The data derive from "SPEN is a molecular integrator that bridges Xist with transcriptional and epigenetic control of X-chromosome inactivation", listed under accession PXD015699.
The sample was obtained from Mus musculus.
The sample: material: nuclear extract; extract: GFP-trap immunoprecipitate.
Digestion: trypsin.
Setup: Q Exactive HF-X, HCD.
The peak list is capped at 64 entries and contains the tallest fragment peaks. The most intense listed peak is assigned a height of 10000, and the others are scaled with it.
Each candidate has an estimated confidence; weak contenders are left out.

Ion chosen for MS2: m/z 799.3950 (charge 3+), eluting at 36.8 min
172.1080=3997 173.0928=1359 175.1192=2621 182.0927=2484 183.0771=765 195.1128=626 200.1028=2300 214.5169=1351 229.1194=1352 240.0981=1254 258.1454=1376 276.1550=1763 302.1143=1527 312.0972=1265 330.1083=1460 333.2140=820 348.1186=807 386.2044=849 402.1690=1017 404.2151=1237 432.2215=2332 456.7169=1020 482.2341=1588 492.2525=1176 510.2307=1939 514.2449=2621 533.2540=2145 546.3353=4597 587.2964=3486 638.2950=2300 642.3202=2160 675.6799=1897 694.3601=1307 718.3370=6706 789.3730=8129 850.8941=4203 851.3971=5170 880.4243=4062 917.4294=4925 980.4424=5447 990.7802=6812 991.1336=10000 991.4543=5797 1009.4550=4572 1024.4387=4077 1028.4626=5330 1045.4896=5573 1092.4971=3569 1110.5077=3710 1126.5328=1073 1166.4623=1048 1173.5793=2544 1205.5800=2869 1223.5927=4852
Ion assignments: 172.1080 -> int. QA-CO, 200.1028 -> int. QA, 229.1194 -> b2, 258.1454 -> a3, 276.1550 -> y2, 386.2044 -> y3-H2O, 404.2151 -> y3, 482.2341 -> a5, 510.2307 -> b5, 514.2449 -> y9-H2O++, 533.2540 -> y4, 587.2964 -> y10++, 638.2950 -> b6, 694.3601 -> y12++, 718.3370 -> y6, 789.3730 -> y7, 880.4243 -> b8, 917.4294 -> y8, 991.4543 -> b9-H2O, 1009.4550 -> b9, 1028.4626 -> y9-NH3, 1045.4896 -> y9, 1092.4971 -> b10-H2O, 1110.5077 -> b10, 1173.5793 -> y10, 1205.5800 -> b11-H2O, 1223.5927 -> b11
Likeliest peptide: LDGSHQELETLKQQAGQEQEK
Conf.: 0.99
PTMs: none
Chemical formula: C99H162N30O39
Mass error: +0.7 ppm
Cleavages seen: 14 of 20
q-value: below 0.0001
Species: Mus musculus
Observed mass: 2395.163 Da